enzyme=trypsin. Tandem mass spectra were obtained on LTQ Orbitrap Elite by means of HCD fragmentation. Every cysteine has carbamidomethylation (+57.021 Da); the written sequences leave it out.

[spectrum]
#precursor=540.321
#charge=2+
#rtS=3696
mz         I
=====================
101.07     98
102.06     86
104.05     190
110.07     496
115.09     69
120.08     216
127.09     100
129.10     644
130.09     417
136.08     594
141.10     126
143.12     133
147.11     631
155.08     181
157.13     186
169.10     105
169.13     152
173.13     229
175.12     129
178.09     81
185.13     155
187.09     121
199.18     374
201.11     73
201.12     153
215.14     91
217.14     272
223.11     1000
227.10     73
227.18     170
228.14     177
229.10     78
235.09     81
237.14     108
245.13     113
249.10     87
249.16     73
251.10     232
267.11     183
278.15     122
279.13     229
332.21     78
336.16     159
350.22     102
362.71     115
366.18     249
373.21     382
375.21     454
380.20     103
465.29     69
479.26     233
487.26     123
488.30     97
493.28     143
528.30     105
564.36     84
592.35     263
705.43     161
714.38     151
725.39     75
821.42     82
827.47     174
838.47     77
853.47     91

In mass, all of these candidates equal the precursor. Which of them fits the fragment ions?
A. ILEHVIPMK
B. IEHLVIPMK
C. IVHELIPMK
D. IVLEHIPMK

Candidate A, ILEHVIPMK. For the b and y ions, the match counts are 10 for A, 8 for B, 8 for C and 6 for D.

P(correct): 99%
Fragment ions:
  147.11 y_1
  278.15 y_2
  375.21 y_3
  488.30 y_4
  362.71 y_6++
  853.47 y_7
  227.18 b_2
  493.28 b_4
  592.35 b_5
  705.43 b_6
  129.10 y_1-H2O
  130.09 y_1-NH3
  199.18 a_2
  465.29 a_4
  564.36 a_5
  350.22 int HVI
  366.18 int EHV
  380.20 int LEH
  479.26 int LEHV
  102.06 immonium E
  104.05 immonium M
  110.07 immonium H
Likely co-fragmented peptide: SYLNLNPEK (2+), giving b_2 251.10, y_3 373.21, y_4 487.26, y_6 714.38, y_7 827.47